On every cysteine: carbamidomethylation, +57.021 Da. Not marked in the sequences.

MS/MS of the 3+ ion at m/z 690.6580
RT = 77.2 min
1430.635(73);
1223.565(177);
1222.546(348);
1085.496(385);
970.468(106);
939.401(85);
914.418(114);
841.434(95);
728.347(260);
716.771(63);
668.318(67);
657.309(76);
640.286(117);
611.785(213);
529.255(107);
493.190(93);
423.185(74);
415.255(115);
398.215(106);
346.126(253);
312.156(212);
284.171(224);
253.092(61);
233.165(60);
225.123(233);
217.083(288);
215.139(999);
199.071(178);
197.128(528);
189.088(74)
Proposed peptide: ELSEEFIHDELAQMNHK - secure
Mods: none
Elemental formula: C89H136N24O31S
Calculated mass: 2068.9524 Da
Error: -0.1 ppm
Explained intensity: 80%
Cleavages seen: 11 of 16
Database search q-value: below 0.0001
Organism: Streptococcus mutans
Precursor neutral mass: 2068.952 Da
Order not fixed by the main ion series: E1-L2, S3-F6, H16-K17
Matched peaks:
m/z 284.171: y2
m/z 398.215: y3
m/z 529.255: y4
m/z 657.309: y5
m/z 728.347: y6
m/z 841.434: y7
m/z 970.468: y8
m/z 1085.496: y9
m/z 1222.546: y10
m/z 611.785: y10^2
m/z 668.318: y11^2
m/z 914.418: y15^2
m/z 640.286: y5-17
m/z 225.123: b2-18
m/z 312.156: b3-18
m/z 215.139: a2
m/z 189.088: SE-28 internal
m/z 199.071: SE-18 internal
m/z 217.083: SE internal
m/z 253.092: HD internal
m/z 346.126: SEE internal
m/z 493.190: SEEF internal

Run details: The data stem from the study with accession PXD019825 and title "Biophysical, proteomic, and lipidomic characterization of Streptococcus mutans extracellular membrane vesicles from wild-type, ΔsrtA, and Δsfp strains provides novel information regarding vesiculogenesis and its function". Species: Streptococcus mutans serotype C. Sample conditions: material: cytoplasmic membrane; medium: Terleckyj defined medium; genotype: sfp deletion. The protease used was trypsin. Instrument: Q Exactive HF.